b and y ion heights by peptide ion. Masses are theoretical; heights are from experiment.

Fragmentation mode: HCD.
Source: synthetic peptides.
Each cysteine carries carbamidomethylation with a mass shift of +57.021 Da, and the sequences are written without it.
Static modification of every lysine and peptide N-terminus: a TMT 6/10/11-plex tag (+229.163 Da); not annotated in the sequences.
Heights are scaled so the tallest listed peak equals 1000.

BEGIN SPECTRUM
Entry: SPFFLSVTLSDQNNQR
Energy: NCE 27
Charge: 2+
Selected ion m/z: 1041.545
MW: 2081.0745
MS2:
- 175.119	90 <y1>
- 303.178	40 <y2>
- 317.202	970 <b1>
- 531.263	40 <y4>
- 561.323	200 <b3>
- 659.322	1000 <y5>
- 708.392	340 <b4>
- 774.349	90 <y6>
- 821.476	390 <b5>
- 861.381	260 <y7>
- 883.447	290 <y15^2+>
- 908.508	160 <b6>
- 974.465	150 <y8>
- 1007.576	240 <b7>
- 1075.513	380 <y9>
- 1108.624	140 <b8>
- 1174.581	120 <y10>
- 1221.708	100 <b9>
- 1261.613	350 <y11>
- 1308.740	30 <b10>
- 1374.697	150 <y12>
- 1423.767	310 <b11>
- 1521.766	70 <y13>
- 1551.826	30 <b12>
- 1765.887	220 <y15>
END SPECTRUM

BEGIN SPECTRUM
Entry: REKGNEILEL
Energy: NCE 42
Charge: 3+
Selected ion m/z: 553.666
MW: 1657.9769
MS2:
- 132.102	167 <y1>
- 261.145	22 <y2>
- 386.271	22 <b1>
- 465.300	22 <b4^2+>
- 515.314	11 <b2>
- 522.322	133 <b5^2+>
- 572.842	511 <y8^2+>
- 586.843	1000 <b6^2+>
- 643.385	244 <b7^2+>
- 699.927	67 <b8^2+>
- 764.448	33 <b9^2+>
- 1172.679	22 <b6>
END SPECTRUM

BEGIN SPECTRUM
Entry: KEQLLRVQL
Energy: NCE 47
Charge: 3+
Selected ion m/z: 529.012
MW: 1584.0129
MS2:
- 132.102	140 <y1>
- 260.160	40 <y2>
- 294.218	110 <b1^2+>
- 358.739	430 <b2^2+>
- 422.768	1000 <b3^2+>
- 435.282	10 <y7^2+>
- 479.310	560 <b4^2+>
- 515.330	110 <y4>
- 535.852	270 <b5^2+>
- 587.428	30 <b1>
- 628.414	90 <y5>
- 716.471	100 <b2>
- 741.498	50 <y6>
- 844.529	30 <b3>
- 869.557	60 <y7>
- 957.613	20 <b4>
- 998.599	40 <y8>
- 1070.697	20 <b5>
END SPECTRUM

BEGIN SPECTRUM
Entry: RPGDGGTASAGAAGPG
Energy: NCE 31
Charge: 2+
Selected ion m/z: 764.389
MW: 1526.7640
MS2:
- 173.092	1000 <y2>
- 230.114	580 <y3>
- 301.151	120 <y4>
- 372.188	30 <y5>
- 386.271	190 <b1>
- 429.209	40 <y6>
- 471.254	20 <b8^2+>
- 500.246	30 <y7>
- 514.770	50 <b9^2+>
- 550.288	80 <b10^2+>
- 578.799	330 <b11^2+>
- 587.278	20 <y8>
- 614.318	780 <b12^2+>
- 649.836	900 <b13^2+>
- 655.372	320 <b4>
- 678.347	950 <b14^2+>
- 726.873	40 <b15^2+>
- 870.463	10 <b7>
- 873.406	40 <y12>
- 941.500	30 <b8>
- 1028.532	30 <b9>
- 1099.569	40 <b10>
- 1142.507	40 <y15>
- 1156.591	50 <b11>
- 1227.628	140 <b12>
- 1298.665	210 <b13>
- 1355.687	240 <b14>
END SPECTRUM

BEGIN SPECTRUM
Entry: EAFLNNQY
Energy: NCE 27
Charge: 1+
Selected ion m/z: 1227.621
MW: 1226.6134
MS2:
- 310.140	20 <y2>
- 359.213	270 <b1>
- 424.183	20 <y3>
- 430.250	380 <b2>
- 538.226	30 <y4>
- 577.318	950 <b3>
- 651.310	30 <y5>
- 690.402	1000 <b4>
- 798.378	40 <y6>
- 804.445	770 <b5>
- 869.415	40 <y7>
- 918.488	650 <b6>
- 1046.547	940 <b7>
END SPECTRUM

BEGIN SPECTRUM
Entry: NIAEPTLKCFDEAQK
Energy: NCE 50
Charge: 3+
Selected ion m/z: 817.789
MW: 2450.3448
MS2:
- 344.213	1000 <b1>
- 376.276	190 <y1>
- 457.297	410 <b2>
- 504.334	60 <y2>
- 528.334	320 <b3>
- 575.371	70 <y3>
- 657.377	220 <b4>
- 704.414	60 <y4>
- 754.430	30 <b5>
- 819.441	20 <y5>
- 855.477	40 <b6>
- 966.509	20 <y6>
- 968.561	10 <b7>
- 1126.540	20 <y7>
END SPECTRUM

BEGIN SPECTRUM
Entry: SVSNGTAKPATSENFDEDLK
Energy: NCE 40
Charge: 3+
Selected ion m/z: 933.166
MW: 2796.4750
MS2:
- 317.202	768 <b1>
- 376.276	870 <y1>
- 416.271	304 <b2>
- 489.360	1000 <y2>
- 503.303	246 <b3>
- 602.359	638 <b8^2+>
- 604.387	174 <y3>
- 617.346	232 <b4>
- 650.885	29 <b9^2+>
- 674.367	188 <b5>
- 686.403	116 <b10^2+>
- 733.429	333 <y4>
- 736.927	43 <b11^2+>
- 775.415	348 <b6>
- 780.443	29 <b12^2+>
- 846.452	319 <b7>
- 848.456	188 <y5>
- 901.986	101 <b14^2+>
- 975.520	43 <b15^2+>
- 995.525	101 <y6>
- 1109.568	130 <y7>
- 1203.710	87 <b8>
- 1238.610	58 <y8>
- 1325.642	58 <y9>
- 1426.690	29 <y10>
- 1594.780	130 <y12>
END SPECTRUM

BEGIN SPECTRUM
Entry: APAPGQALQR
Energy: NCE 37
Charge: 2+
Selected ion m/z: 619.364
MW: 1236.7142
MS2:
- 175.119	150 <y1>
- 301.207	400 <b1>
- 303.178	20 <y2>
- 385.219	50 <y7^2+>
- 398.260	40 <b2>
- 416.262	10 <y3>
- 420.738	10 <y8^2+>
- 469.297	220 <b3>
- 487.299	20 <y4>
- 615.357	20 <y5>
- 623.371	40 <b5>
- 672.379	30 <y6>
- 751.430	110 <b6>
- 769.432	250 <y7>
- 822.467	160 <b7>
- 840.469	70 <y8>
- 935.551	80 <b8>
- 937.521	1000 <y9>
- 1063.610	70 <b9>
END SPECTRUM

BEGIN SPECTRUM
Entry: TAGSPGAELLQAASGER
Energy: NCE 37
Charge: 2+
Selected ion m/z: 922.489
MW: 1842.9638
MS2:
- 175.119	670 <y1>
- 304.162	40 <y2>
- 331.218	760 <b1>
- 361.183	120 <y3>
- 402.255	490 <b2>
- 448.215	160 <y4>
- 459.276	650 <b3>
- 519.252	140 <y5>
- 546.308	1000 <b4>
- 590.289	210 <y6>
- 643.361	10 <b5>
- 649.839	20 <y13^2+>
- 700.383	160 <b6>
- 718.348	190 <y7>
- 771.420	230 <b7>
- 831.432	180 <y8>
- 900.462	700 <b8>
- 944.516	300 <y9>
- 1013.547	320 <b9>
- 1073.559	90 <y10>
- 1126.631	180 <b10>
- 1144.596	70 <y11>
- 1201.617	110 <y12>
- 1254.689	100 <b11>
- 1298.670	650 <y13>
- 1325.726	50 <b12>
- 1385.702	100 <y14>
- 1396.763	30 <b13>
- 1442.723	220 <y15>
- 1513.760	250 <y16>
- 1669.859	90 <b16>
END SPECTRUM

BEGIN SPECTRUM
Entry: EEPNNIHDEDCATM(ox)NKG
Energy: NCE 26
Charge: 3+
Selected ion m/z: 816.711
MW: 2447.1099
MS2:
- 433.297	136 <y2>
- 488.255	182 <b2>
- 532.272	591 <b7^2+>
- 547.340	273 <y3>
- 589.786	636 <b8^2+>
- 654.307	682 <b9^2+>
- 694.376	227 <y4>
- 711.820	1000 <b10^2+>
- 761.827	682 <y11^2+>
- 791.836	364 <b11^2+>
- 813.394	364 <b5>
- 818.369	136 <y12^2+>
- 827.354	455 <b12^2+>
- 866.460	136 <y6>
- 875.390	91 <y13^2+>
- 877.878	273 <b13^2+>
- 926.478	636 <b6>
- 951.396	91 <b14^2+>
- 1026.491	318 <y7>
- 1141.518	182 <y8>
- 1270.561	182 <y9>
- 1385.587	182 <y10>
END SPECTRUM